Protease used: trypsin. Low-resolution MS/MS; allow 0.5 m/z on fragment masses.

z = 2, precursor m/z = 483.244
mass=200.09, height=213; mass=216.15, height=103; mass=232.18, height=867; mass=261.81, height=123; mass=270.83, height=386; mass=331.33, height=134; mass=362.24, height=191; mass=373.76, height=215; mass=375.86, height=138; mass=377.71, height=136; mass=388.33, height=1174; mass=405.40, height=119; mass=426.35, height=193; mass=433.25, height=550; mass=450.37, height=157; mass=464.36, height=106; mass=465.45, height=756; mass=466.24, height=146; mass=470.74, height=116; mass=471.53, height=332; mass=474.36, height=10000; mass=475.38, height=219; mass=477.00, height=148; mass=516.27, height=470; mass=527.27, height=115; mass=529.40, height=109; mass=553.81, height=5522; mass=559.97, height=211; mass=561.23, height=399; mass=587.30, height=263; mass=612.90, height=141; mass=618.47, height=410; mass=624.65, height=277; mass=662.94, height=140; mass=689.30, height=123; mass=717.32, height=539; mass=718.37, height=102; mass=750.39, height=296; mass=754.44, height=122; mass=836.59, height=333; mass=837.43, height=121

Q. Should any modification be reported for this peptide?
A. No, there is none to report.

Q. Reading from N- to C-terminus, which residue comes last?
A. R (arginine).

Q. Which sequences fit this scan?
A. QSYAQGVGR
Assignment confidence: 99%

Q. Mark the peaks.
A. 232.18 y(2) | 388.33 y(4) | 433.25 b(4)-NH3 | 474.36 p-H2O²⁺ | 516.27 y(5) | 561.23 b(5)-NH3 | 587.30 y(6) | 717.32 b(7)-NH3 | 718.37 b(7)-NH3 isotope | 750.39 y(7)

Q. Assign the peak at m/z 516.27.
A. m/z 516.27 is identified as y(5), representing the last 5 residues (QGVGR), charge 1+.

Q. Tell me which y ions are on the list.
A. y2, y4, y5, y6 and y7.

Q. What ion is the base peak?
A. The ion p-H2O²⁺ accounts for m/z 474.36: the whole peptide after loss of water.

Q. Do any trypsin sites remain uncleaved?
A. It has none.